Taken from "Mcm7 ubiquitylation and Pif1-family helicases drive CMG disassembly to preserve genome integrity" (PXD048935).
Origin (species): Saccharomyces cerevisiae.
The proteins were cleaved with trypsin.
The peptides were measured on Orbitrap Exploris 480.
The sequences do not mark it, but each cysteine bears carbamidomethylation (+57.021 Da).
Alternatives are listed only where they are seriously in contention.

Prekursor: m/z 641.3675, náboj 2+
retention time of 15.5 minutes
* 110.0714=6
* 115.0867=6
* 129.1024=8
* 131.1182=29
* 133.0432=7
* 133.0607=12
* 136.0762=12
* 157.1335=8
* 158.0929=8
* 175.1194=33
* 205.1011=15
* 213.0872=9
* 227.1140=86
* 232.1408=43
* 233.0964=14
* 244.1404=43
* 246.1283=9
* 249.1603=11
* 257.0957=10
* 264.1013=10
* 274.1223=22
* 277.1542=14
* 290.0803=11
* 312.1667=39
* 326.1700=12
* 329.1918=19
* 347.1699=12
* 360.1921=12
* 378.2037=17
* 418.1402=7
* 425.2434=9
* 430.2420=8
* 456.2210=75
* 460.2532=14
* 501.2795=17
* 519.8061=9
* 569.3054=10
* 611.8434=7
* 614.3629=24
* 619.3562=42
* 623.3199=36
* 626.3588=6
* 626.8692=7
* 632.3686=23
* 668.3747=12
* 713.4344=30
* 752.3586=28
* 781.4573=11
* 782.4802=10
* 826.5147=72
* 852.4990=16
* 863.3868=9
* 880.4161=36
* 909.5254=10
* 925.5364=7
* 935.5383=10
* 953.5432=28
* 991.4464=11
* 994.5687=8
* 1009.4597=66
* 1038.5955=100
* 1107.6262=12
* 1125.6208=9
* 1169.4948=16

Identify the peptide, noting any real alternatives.
SRPDIVIATPGR
Confidence: 0.99

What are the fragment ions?
1038.60 y10 | 227.11 b2-NH3 | 456.22 b4 | 826.51 y8 | 244.14 b2 | 232.14 y2 | 312.17 y3-NH3 | 175.12 y1 | 713.43 y7 | 953.54 b9 | 614.36 y6 | 632.37 prec-H2O++ | 329.19 y3 | 501.28 y5 | 852.50 b8 | 1107.63 b11 | 668.37 b6 | 326.17 internal PDI | 781.46 b7 | 935.54 b9-H2O | 569.31 b5 | 519.81 y10++ | 425.24 internal PDIV | 213.09 internal PD | 158.09 y1-NH3 | 430.24 y4
Probably mixed in: LCEQEYLDGR (2+), giving 274.12 b2 | 347.17 y3 | 460.25 y4 | 623.32 y5 | 752.36 y6 | 880.42 y7 | 1009.46 y8 | 1169.49 y9